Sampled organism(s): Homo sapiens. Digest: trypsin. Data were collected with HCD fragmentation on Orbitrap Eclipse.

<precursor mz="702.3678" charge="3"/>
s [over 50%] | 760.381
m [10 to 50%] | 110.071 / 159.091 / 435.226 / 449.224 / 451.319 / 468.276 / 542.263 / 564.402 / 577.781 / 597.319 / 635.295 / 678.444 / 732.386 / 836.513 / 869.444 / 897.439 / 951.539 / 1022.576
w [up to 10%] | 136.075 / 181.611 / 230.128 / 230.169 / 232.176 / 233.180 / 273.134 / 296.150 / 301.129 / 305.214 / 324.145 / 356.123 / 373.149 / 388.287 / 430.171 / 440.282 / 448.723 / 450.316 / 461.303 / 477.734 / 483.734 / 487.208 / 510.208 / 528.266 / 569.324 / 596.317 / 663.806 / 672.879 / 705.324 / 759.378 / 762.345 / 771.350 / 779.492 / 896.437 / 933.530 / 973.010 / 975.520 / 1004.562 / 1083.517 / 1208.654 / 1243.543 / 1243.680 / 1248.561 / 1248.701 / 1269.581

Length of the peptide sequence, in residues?
Residues: 12.

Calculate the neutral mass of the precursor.
2104.082 Da, which is the difference m/z − 1.00728 multiplied by 3.

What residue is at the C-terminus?
It is lysine (K).

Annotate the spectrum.
451.319 = y1 +K(tmtpro); 564.402 = y2 +I; 678.444 = y3 +N; 779.492 = y4 +T; 836.513 = y5 +G; 951.539 = y6 +D; 1022.576 = y7 +A; 1208.654 = y8 +W; 468.276 = b1 +(tmtpro)-Y; 597.319 = b2 +E; 760.381 = b3 +Y; 897.439 = b4 +H; 449.224 = b4(2+); 1083.517 = b5 +W; 542.263 = b5(2+); 577.781 = b6(2+) +A; 1269.581 = b7 +D; 635.295 = b7(2+); 663.806 = b8(2+) +G; 771.350 = b10(2+) +TN; 933.530 = y6-H2O; 1004.562 = y7-H2O; 596.317 = y8-NH3(2+); 705.324 = b9-H2O(2+); 762.345 = b10-H2O(2+); 440.282 = a1; 569.324 = a2; 732.386 = a3; 869.444 = a4; 273.134 = internal YH-CO; 296.150 = internal HW-CO; 301.129 = internal YH; 324.145 = internal HW; 373.149 = internal WAD; 430.171 = internal EYH; 487.208 = internal YHW; 510.208 = internal HWAD; 110.071 = immonium H; 136.075 = immonium Y; 159.091 = immonium W; 305.214 = tag ion

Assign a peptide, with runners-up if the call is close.
(tmtpro)-YEYHWADGTNIK(tmtpro) (0.99)

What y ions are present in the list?
y1, y2, y3, y4, y5, y6, y7 and y8.

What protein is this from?
MOB kinase activator 1A (MOB1A, Q9H8S9), residues 93 to 104; the same sequence is also encoded elsewhere (other genes: 1).

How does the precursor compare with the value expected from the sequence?
Calculated m/z: 702.3698; error: -2.8 ppm.